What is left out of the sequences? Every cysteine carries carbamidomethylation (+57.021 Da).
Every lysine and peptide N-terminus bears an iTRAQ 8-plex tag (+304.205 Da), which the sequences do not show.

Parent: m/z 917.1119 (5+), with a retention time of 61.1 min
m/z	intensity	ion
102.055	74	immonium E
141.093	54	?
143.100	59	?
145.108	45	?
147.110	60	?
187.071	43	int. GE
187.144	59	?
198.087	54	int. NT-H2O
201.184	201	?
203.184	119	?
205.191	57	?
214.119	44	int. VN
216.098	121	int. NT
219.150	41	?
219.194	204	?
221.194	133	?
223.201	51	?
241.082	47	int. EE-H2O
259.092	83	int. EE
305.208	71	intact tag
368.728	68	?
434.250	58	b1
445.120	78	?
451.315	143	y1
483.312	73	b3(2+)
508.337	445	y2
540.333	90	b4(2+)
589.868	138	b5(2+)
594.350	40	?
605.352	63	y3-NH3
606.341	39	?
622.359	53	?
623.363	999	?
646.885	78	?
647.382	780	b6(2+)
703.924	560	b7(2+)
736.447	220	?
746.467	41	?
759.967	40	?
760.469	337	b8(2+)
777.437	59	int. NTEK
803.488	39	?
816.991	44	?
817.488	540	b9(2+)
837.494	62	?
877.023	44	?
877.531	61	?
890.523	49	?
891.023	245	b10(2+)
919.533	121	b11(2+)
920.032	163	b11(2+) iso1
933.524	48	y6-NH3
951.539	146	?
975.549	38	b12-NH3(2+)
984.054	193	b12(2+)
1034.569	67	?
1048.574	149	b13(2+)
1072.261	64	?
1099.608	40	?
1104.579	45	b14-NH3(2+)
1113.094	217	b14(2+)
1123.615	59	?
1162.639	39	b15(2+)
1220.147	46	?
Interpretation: EKVNVDIINFGEEEVNTEKLTAFVNTLNGK (99%)
Mods: only the fixed ones | Elemental formula: C176[13C]28H334N50[15N]4O63 | Explained intensity: 59% | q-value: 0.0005 | Observed mass: 4580.523 Da

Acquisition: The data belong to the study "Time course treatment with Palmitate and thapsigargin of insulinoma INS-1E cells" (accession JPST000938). The specimen is from Rattus rattus. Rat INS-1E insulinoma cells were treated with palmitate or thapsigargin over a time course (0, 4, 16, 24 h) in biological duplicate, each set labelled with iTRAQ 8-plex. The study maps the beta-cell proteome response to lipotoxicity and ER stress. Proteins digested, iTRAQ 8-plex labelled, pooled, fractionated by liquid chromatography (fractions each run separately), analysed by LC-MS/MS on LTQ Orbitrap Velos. The sample: material: INS-1E insulinoma cells; strain: INS-1E. Protein digestion was performed with trypsin. Fragmentation by HCD; spectra measured on LTQ Orbitrap Velos.